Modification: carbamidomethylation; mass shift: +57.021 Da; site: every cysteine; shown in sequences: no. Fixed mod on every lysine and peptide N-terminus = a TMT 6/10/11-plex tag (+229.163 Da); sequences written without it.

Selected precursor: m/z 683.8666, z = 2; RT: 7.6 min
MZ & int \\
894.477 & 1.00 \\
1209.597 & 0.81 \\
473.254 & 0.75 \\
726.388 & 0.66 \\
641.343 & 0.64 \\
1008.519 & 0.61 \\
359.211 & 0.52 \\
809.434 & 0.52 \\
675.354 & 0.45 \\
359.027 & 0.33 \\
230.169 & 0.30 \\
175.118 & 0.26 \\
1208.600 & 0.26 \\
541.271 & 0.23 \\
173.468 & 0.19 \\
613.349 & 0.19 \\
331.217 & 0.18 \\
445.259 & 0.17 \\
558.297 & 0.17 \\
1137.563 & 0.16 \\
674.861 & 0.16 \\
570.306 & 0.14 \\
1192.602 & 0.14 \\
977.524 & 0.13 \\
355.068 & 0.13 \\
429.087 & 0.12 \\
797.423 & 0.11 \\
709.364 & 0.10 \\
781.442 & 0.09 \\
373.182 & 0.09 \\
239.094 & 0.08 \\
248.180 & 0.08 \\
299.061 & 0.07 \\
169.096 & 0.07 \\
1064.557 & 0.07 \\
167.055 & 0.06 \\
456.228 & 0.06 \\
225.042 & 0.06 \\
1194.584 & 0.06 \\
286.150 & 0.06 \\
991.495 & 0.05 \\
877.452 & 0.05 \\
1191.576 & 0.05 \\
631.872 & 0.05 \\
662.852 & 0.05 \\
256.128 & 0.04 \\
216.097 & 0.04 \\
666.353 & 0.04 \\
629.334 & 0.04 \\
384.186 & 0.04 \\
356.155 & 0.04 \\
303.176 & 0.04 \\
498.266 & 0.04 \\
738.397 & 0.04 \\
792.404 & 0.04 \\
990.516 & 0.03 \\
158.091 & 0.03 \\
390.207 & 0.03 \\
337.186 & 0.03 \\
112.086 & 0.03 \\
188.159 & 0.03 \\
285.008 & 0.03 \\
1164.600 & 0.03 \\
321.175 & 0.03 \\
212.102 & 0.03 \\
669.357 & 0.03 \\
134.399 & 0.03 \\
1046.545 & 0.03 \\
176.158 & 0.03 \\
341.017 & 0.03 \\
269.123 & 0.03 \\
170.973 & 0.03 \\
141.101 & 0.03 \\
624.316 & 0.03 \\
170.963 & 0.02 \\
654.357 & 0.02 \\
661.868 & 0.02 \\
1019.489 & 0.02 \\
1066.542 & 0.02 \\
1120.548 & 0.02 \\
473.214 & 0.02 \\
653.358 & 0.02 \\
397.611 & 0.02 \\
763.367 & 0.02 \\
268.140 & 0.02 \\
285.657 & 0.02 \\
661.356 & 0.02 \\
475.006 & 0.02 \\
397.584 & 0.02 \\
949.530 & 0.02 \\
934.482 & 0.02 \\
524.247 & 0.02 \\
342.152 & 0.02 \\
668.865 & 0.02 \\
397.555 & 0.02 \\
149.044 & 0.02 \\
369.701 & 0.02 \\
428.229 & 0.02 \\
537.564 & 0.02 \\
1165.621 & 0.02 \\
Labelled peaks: 175.118 = y1 +R, 303.176 = y2 +Q, 390.207 = y3 +S, 558.297 = y5 +PA, 629.334 = y6 +A, 726.388 = y7 +P, 797.423 = y8 +A, 894.477 = y9 +P, 1008.519 = y10 +N, 359.211 = b1 +E, 473.254 = b2 +N, 570.306 = b3 +P, 641.343 = b4 +A, 738.397 = b5 +P, 809.434 = b6 +A, 977.524 = b8 +PA, 1064.557 = b9 +S, 1192.602 = b10 +Q, 158.091 = y1-NH3, 286.150 = y2-NH3, 373.182 = y3-NH3, 541.271 = y5-NH3, 709.364 = y7-NH3, 877.452 = y9-NH3, 990.516 = y10-H2O, 991.495 = y10-NH3, 456.228 = b2-NH3, 624.316 = b4-NH3, 792.404 = b6-NH3, 1046.545 = b9-H2O, 331.217 = a1, 445.259 = a2, 613.349 = a4, 781.442 = a6, 949.530 = a8, 674.861 = p-H2O(2+), 675.354 = p-NH3(2+), 141.101 = PA-CO internal, 169.096 = PA internal, 212.102 = NP internal, 216.097 = SQ internal, 256.128 = PAS internal, 337.186 = PAPA internal, 384.186 = PASQ internal, 112.086 = imm(R-NH3), 230.169 = tag ion
Interpretation: ENPAPAPASQR, almost certain
Chemical formula: C55[13C]4H96N17[15N]O19; Monoisotopic mass: 1365.7204 Da; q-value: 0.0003; Organism: Chaetomium thermophilum; Residues whose order the peaks leave open: P7-A8

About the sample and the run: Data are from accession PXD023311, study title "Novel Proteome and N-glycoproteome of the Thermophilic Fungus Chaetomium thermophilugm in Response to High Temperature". Sample origin: Thermochaetoides thermophila. Sample conditions: strain: CGMCC 3.17990; material: mycelium; medium: CCM medium; time: 3 days growth; temperature: 30, 50 and 55 °C mixed in one TMT set; fraction: 7. Digestion protease: trypsin. The mass spectrometer used was Q Exactive Plus, with HCD as the fragmentation method.